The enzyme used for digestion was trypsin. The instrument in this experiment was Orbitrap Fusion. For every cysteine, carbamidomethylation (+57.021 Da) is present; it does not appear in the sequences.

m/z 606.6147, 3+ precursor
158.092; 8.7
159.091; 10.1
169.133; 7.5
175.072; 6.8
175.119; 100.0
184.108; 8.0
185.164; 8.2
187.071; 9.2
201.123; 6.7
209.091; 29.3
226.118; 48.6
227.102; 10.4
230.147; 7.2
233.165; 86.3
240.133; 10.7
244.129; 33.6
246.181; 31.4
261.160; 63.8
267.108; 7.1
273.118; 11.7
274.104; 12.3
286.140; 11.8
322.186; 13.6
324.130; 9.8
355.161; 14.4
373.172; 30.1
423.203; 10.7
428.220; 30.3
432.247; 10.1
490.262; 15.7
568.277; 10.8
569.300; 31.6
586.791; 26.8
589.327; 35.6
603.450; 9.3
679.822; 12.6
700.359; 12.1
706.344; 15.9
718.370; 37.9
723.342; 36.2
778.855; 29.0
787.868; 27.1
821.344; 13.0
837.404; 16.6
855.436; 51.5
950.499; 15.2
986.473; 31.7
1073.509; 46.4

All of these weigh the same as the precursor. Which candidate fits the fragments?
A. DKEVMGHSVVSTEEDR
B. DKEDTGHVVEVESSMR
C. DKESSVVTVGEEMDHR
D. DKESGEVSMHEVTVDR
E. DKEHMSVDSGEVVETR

Result: D, DKESGEVSMHEVTVDR.

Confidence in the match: secure
Interpreted peaks:
m/z 175.119: y1
m/z 855.436: y7
m/z 226.118: b2-H2O
m/z 1073.509: y9
m/z 718.370: y6
m/z 723.342: y13++
m/z 589.327: y5
m/z 244.129: b2
m/z 986.473: y8
m/z 428.220: y7++
m/z 373.172: b3
m/z 778.855: y14-H2O++
m/z 586.791: y10++
m/z 490.262: y4
m/z 355.161: b3-H2O
m/z 679.822: y12++
m/z 274.104: int(ESG)
m/z 700.359: y6-H2O
m/z 286.140: int(GEV)
m/z 273.118: y2-NH3
m/z 568.277: y15+++
m/z 227.102: b2-NH3
m/z 187.071: int(GE)
m/z 158.092: y1-NH3
m/z 267.108: int(HE)
m/z 201.123: int(VT)